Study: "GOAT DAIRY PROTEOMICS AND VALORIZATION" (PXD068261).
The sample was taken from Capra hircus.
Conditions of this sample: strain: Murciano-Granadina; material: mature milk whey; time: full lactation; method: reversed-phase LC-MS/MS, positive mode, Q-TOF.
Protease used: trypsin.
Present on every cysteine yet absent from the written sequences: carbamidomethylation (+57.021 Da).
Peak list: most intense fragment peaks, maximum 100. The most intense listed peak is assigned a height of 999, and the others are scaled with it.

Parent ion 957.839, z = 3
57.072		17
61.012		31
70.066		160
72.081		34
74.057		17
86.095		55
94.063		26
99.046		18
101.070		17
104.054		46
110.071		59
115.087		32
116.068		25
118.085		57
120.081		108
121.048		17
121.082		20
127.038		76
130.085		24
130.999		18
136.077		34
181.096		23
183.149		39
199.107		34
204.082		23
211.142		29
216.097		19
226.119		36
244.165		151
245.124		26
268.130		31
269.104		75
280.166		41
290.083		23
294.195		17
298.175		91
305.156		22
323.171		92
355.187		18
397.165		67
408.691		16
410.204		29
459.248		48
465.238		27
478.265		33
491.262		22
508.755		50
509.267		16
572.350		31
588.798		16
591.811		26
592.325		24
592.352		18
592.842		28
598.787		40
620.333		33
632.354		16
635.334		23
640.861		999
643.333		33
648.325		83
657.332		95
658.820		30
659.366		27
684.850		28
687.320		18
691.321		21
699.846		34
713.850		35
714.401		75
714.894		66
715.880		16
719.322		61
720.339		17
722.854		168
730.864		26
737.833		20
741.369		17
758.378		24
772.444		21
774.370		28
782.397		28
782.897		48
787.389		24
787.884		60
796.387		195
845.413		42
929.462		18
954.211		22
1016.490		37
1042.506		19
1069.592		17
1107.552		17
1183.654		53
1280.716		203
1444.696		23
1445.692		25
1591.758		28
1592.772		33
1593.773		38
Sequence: MHQPPQPLSPTVMFPPQSVLSLSQPK
Est. probability: 0.99
Close rivals: none close
PTMs: none | Matched intensity: 75% | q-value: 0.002 | Termini: one end was not made by the enzyme
Peak annotations: 244.165 y2; 459.248 y4; 659.366 y6; 772.444 y7; 1183.654 y11; 592.325 y11++; 1280.716 y12; 640.861 y12++; 714.401 y13++; 269.104 b2; 397.165 b3; 719.322 b6; 408.691 b7++; 929.462 b8; 465.238 b8++; 1016.490 b9; 508.755 b9++; 657.332 b12++; 1444.696 b13; 722.854 b13++; 1591.758 b14; 796.387 b14++; 130.085 y1-NH3; 1069.592 y10-NH3; 632.354 y12-NH3++; 598.787 b11-H2O++; 648.325 b12-H2O++; 713.850 b13-H2O++; 787.389 b14-H2O++; 787.884 b14-NH3++; 181.096 int(PT-H2O); 183.149 int(PL-CO); 199.107 int(PT); 211.142 int(PL); 216.097 int(QS); 226.119 int(QP); 245.124 int(FP); 280.166 int(PLS-H2O); 298.175 int(PLS); 323.171 int(QPP); 410.204 int(PPQS); 509.267 int(PPQSV); 620.333 int(PPQPLS); 70.066 imm. P; 72.081 imm. V; 86.095 imm. L/I; 101.070 imm. Q; 104.054 imm. M; 110.071 imm. H; 120.081 imm. F; 1445.692 b13 13C; 1592.772 b14 13C; 1593.773 b14 13C2